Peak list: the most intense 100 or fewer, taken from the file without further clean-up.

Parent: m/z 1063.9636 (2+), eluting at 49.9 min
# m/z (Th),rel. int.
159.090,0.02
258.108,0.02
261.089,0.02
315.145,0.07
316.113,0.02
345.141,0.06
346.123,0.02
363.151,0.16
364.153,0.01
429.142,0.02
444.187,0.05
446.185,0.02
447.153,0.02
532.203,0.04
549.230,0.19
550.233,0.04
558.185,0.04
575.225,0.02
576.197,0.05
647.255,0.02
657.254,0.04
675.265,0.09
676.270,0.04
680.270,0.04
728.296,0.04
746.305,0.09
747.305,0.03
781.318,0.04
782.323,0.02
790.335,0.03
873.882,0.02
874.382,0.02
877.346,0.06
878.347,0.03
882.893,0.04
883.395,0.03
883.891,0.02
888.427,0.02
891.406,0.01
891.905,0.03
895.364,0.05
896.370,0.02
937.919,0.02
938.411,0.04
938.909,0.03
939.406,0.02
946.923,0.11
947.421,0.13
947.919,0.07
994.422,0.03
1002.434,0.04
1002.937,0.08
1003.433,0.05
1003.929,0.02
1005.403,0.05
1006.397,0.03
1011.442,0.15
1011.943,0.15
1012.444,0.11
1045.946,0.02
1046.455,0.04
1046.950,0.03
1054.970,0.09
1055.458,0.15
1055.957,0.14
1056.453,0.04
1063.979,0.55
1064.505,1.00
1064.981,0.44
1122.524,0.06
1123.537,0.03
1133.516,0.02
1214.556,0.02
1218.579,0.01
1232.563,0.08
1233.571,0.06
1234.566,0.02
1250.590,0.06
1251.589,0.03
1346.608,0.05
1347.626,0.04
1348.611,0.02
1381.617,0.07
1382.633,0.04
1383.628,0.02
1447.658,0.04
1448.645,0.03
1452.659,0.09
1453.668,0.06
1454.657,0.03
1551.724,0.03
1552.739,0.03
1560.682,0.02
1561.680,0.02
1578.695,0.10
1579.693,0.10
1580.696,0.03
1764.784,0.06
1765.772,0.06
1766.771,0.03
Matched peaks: 363.15 (y3 +QES), 549.23 (y4 +W), 680.27 (y5 +M), 781.32 (y6 +T), 895.36 (y7 +N), 994.42 (y8 +V), 1122.52 (y9 +K), 1250.59 (y10 +Q), 1381.62 (y11 +M), 1452.66 (y12 +A), 1551.72 (y13 +V), 316.11 (b3 +EGE), 447.15 (b4 +M), 576.20 (b5 +E), 675.27 (b6 +V), 746.31 (b7 +A), 877.35 (b8 +M), 1005.40 (b9 +Q), 1232.56 (b11 +KV), 1346.61 (b12 +N), 1447.66 (b13 +T), 1578.70 (b14 +M), 1764.78 (b15 +W), 882.89 (b15(2+)), 946.92 (b16(2+) +Q), 1011.44 (b17(2+) +E), 345.14 (y3-H2O), 346.12 (y3-NH3), 532.20 (y4-NH3), 429.14 (b4-H2O), 558.19 (b5-H2O), 657.25 (b6-H2O), 728.30 (b7-H2O), 1214.56 (b11-H2O), 1560.68 (b14-H2O), 873.88 (b15-H2O(2+)), 937.92 (b16-H2O(2+)), 938.41 (b16-NH3(2+)), 1002.43 (b17-H2O(2+)), 1002.94 (b17-NH3(2+)), 1054.97 (precursor-H2O(2+)), 1055.46 (precursor-NH3(2+)), 258.11 (QE internal), 261.09 (EM internal), 315.15 (WQ internal), 444.19 (WQE internal), 446.19 (MWQ internal), 575.23 (MWQE internal), 159.09 (W immonium), 364.15 (y3 13C), 550.23 (y4 13C), 676.27 (b6 13C), 747.31 (b7 13C), 782.32 (y6 13C), 874.38 (b15-H2O(2+) 13C), 878.35 (b8 13C), 883.40 (b15(2+) 13C), 883.89 (b15(2+) 13C2), 896.37 (y7 13C), 938.91 (b16-NH3(2+) 13C), 939.41 (b16-NH3(2+) 13C2), 947.42 (b16(2+) 13C), 947.92 (b16(2+) 13C2), 1003.43 (b17-NH3(2+) 13C), 1003.93 (b17-NH3(2+) 13C2), 1011.94 (b17(2+) 13C), 1012.44 (b17(2+) 13C2), 1055.96 (precursor-NH3(2+) 13C), 1056.45 (precursor-NH3(2+) 13C2), 1123.54 (y9 13C), 1233.57 (b11 13C), 1234.57 (b11 13C2), 1251.59 (y10 13C), 1453.67 (y12 13C), 1552.74 (y13 13C), 1561.68 (b14-H2O 13C), 1579.69 (b14 13C), 1580.70 (b14 13C2)
Ranked matches: {"EGEMEVAMQKVNTMWQES": "99%"}
Formula: C88H139N23O32S3; Error: +0.4 ppm; Share of listed intensity explained: 62%; Residues the ladder does not order: E1-E3

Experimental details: Recorded for this sample: run type: standard. Precursors were fragmented using HCD. No biological sample was used; the peptides were synthesised.